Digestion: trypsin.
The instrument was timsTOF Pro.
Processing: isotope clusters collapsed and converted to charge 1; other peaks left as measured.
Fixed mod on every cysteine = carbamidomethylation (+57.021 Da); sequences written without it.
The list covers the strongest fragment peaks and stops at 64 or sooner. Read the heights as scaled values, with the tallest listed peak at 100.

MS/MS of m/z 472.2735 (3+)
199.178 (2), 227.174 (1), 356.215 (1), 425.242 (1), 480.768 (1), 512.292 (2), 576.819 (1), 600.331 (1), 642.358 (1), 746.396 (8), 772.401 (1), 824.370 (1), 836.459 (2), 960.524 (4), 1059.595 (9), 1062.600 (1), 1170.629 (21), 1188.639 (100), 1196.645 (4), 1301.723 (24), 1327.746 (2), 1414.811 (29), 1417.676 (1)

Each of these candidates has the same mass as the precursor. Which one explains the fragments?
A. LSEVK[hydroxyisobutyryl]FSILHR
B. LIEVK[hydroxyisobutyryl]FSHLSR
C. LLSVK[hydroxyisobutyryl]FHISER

Chosen: B (LIEVK[hydroxyisobutyryl]FSHLSR). Matched b and y ions stand at 1 for A, 9 for B and 3 for C.

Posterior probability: 90%
Matched peaks:
ion	m/z
a2+	199.178
b2+	227.174
b3+	356.215
y7++	480.768
y4+	512.292
y10-H2O++	642.358
y6+	746.396
y7+	960.524
y8+	1059.595
y9-H2O+	1170.629
y9+	1188.639
y10+	1301.723
p+	1414.811